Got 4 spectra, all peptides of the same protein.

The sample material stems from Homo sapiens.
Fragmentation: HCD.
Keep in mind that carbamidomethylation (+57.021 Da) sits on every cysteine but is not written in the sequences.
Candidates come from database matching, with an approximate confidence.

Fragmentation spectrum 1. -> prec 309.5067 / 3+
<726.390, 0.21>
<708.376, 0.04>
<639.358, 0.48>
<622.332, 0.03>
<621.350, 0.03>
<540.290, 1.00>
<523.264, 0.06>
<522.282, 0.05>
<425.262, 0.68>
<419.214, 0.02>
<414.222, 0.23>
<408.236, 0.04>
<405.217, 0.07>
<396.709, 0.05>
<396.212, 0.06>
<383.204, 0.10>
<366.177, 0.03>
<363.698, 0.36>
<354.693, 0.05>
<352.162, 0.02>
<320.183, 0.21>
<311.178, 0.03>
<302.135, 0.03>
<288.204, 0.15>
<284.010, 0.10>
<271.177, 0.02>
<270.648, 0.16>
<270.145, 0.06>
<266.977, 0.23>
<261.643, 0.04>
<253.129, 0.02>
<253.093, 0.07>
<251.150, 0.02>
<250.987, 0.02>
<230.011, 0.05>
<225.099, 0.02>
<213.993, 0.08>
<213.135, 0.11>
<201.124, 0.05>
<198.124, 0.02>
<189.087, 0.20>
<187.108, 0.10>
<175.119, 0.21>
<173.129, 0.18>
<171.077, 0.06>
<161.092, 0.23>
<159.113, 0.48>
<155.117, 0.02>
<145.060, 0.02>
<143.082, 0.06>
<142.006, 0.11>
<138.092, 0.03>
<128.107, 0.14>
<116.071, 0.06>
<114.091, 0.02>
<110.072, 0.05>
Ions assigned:
175.12,y1 +R
288.20,y2 +L
425.26,y3 +H
213.14,y3²⁺
540.29,y4 +D
270.65,y4²⁺
639.36,y5 +V
320.18,y5²⁺
726.39,y6 +S
363.70,y6²⁺
414.22,y7²⁺ +T
201.12,b2 +VT
271.18,y2-NH3
408.24,y3-NH3
522.28,y4-H2O
523.26,y4-NH3
261.64,y4-H2O²⁺
621.35,y5-H2O
622.33,y5-NH3
311.18,y5-H2O²⁺
708.38,y6-H2O
354.69,y6-H2O²⁺
405.22,y7-H2O²⁺
270.15,b3-H2O
173.13,a2
159.11,int(SV-CO)
161.09,int(TS-CO)
171.08,int(TS-H2O)
187.11,int(SV)
189.09,int(TS)
225.10,int(DH-CO)
251.15,int(HL)
253.09,int(DH)
302.14,int(SVD)
352.16,int(VDH)
366.18,int(DHL)
110.07,imm H
First choice: VTSVDHLR
Match confidence: high, 99%

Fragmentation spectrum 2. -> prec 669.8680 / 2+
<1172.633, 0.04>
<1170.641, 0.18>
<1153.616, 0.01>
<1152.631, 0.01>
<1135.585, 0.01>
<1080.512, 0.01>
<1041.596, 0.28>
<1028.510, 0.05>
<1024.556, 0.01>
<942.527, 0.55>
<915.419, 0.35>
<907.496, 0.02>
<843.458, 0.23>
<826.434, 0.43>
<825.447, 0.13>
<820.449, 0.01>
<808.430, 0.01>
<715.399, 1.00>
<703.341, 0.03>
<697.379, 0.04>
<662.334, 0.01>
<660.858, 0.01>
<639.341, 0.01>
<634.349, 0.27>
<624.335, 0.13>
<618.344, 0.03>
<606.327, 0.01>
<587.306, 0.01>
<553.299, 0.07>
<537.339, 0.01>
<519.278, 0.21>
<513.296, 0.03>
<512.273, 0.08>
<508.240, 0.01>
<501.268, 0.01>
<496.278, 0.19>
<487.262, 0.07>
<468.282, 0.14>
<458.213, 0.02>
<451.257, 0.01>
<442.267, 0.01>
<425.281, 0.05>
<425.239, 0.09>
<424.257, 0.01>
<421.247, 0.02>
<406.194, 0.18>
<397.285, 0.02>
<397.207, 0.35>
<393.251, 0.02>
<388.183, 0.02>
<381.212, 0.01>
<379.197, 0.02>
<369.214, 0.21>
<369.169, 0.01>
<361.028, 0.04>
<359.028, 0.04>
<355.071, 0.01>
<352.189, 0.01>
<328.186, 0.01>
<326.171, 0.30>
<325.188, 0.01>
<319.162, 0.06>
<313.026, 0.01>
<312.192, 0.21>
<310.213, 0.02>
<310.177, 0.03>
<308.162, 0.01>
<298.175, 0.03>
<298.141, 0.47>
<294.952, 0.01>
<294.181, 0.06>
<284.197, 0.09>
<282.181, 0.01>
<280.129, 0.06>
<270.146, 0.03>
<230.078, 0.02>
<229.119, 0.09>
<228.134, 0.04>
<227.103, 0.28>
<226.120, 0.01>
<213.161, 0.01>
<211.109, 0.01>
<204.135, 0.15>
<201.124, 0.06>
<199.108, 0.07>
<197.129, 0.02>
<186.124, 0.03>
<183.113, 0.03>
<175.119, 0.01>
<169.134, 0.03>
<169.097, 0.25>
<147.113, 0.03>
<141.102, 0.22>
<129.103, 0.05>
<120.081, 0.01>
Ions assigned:
147.11,y1 +K
204.14,y2 +G
319.16,y3 +D
406.19,y4 +S
519.28,y5 +L
618.34,y6 +V
715.40,y7 +P
843.46,y8 +Q
942.53,y9 +V
1041.60,y10 +V
1170.64,y11 +E
634.35,y12²⁺ +P
169.10,b2 +AP
298.14,b3 +E
397.21,b4 +V
496.28,b5 +V
624.34,b6 +Q
129.10,y1-H2O
186.12,y2-H2O
388.18,y4-H2O
501.27,y5-H2O
825.45,y8-H2O
826.43,y8-NH3
1152.63,y11-H2O
1153.62,y11-NH3
280.13,b3-H2O
379.20,b4-H2O
606.33,b6-H2O
141.10,a2
270.15,a3
369.21,a4
468.28,a5
660.86,parent-H2O²⁺
169.13,int(PV-CO)
183.11,int(LS-H2O)
197.13,int(PV)
199.11,int(PE-CO)
201.12,int(LS)
211.11,int(EV-H2O)
213.16,int(VL)
226.12,int(QP)
227.10,int(PE)
228.13,int(VQ)
229.12,int(EV)
308.16,int(PEV-H2O)
310.18,int(EVV-H2O)
310.21,int(PVL)
325.19,int(VQP)
326.17,int(PEV)
328.19,int(EVV)
424.26,int(VVQP)
425.24,int(PEVV)
512.27,int(PVLSD)
553.30,int(PEVVQ)
First choice: APEVVQPVLSDGK
Match confidence: high, 99%

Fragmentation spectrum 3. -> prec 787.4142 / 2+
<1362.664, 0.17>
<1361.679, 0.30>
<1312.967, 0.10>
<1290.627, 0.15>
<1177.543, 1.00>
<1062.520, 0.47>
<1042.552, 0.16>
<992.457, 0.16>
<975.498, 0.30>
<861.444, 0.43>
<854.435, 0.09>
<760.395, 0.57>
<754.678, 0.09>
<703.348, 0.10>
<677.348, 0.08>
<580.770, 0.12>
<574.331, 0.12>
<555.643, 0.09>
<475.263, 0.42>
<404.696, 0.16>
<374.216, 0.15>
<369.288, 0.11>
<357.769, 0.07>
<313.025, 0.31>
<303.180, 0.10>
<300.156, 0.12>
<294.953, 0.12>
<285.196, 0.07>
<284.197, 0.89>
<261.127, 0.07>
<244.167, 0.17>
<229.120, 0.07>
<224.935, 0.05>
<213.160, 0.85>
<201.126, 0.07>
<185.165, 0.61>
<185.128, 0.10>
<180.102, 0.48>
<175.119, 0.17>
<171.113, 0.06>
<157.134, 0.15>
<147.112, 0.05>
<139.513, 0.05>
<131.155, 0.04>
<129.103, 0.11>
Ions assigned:
175.12,y1 +R
303.18,y2 +Q
374.22,y3 +A
475.26,y4 +T
574.33,y5 +V
760.40,y7 +GE
861.44,y8 +T
975.50,y9 +N
1062.52,y10 +S
1177.54,y11 +D
1290.63,y12 +I
1361.68,y13 +A
213.16,b2 +LV
284.20,b3 +A
580.77,y11-NH3²⁺
854.44,b9-NH3
185.17,a2
157.13,int(AI-CO)
171.11,int(VA)
185.13,int(AI)
201.13,int(VT)
229.12,int(ID)
300.16,int(AID)
First choice: LVAIDSNTGEVTAQR
Match confidence: high, 99%

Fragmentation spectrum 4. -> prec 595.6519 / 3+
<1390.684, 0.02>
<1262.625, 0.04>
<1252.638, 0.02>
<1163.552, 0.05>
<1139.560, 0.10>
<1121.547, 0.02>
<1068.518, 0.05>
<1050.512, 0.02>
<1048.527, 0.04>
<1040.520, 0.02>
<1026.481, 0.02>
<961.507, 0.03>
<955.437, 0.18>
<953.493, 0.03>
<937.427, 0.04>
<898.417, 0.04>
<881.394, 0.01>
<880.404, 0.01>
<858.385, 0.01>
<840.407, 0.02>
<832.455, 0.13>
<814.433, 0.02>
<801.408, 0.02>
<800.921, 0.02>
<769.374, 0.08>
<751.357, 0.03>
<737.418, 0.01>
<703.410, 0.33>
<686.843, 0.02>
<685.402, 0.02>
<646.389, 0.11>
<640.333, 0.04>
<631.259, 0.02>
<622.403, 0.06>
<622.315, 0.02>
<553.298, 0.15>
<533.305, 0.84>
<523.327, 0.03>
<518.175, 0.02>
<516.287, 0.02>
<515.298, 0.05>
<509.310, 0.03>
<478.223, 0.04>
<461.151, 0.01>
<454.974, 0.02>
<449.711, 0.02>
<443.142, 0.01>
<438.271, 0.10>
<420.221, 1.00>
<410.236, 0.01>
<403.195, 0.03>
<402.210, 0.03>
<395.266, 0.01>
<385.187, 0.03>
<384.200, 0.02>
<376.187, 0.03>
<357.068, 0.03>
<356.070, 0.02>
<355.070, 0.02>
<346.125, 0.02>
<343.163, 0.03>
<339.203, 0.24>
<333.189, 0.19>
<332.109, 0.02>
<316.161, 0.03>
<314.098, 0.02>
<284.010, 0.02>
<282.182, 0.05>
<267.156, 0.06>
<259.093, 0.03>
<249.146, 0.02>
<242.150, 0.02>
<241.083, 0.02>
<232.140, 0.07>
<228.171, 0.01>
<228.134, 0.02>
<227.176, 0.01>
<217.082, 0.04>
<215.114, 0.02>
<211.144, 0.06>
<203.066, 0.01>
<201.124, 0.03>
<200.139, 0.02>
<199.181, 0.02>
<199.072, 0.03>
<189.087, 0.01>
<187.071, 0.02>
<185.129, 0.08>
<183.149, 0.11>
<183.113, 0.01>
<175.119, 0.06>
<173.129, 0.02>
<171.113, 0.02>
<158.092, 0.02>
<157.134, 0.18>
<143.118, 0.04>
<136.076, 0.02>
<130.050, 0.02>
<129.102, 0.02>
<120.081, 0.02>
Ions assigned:
175.12,y1 +R
232.14,y2 +G
333.19,y3 +T
420.22,y4 +S
533.31,y5 +L
267.16,y5²⁺
646.39,y6 +L
703.41,y7 +G
832.46,y8 +E
1048.53,y10 +SE
1163.55,y11 +D
1262.63,y12 +V
1390.68,y13 +Q
800.92,y15²⁺ +PI
185.13,b2 +AL
282.18,b3 +P
395.27,b4 +I
523.33,b5 +Q
737.42,b7 +VD
953.49,b9 +SE
1139.56,b11 +EG
1252.64,b12 +L
158.09,y1-NH3
215.11,y2-NH3
316.16,y3-NH3
402.21,y4-H2O
403.20,y4-NH3
515.30,y5-H2O
685.40,y7-H2O
686.84,y13-H2O²⁺
1121.55,b11-H2O
157.13,a2
143.12,int(GL-CO)
171.11,int(GL)
173.13,int(LS-CO)
183.11,int(LS-H2O)
183.15,int(LP-CO)
187.07,int(EG)
189.09,int(ST)
199.07,int(SE-H2O)
199.18,int(LL-CO)
200.14,int(QV-CO)
201.12,int(LS)
203.07,int(DS)
211.14,int(LP)
217.08,int(SE)
227.18,int(LL)
228.13,int(QV)
241.08,int(EE-H2O)
242.15,int(IQ)
259.09,int(EE)
314.10,int(DSE-H2O)
332.11,int(DSE)
339.20,int(PIQ)
343.16,int(QVD)
346.13,int(SEE)
438.27,int(PIQV)
461.15,int(DSEE)
553.30,int(PIQVD)
640.33,int(PIQVDS)
First choice: ALPIQVDSEEGLLSTGR
Match confidence: high, 99%

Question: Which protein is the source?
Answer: Protocadherin-12 (PCDH12, Q9NPG4).

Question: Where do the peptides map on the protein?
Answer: ALPIQVDSEEGLLSTGR (74-90), LVAIDSNTGEVTAQR (507-521), APEVVQPVLSDGK (562-574), VTSVDHLR (696-703).

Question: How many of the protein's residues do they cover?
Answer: Residue count: 53 covered of 1184 total (4%).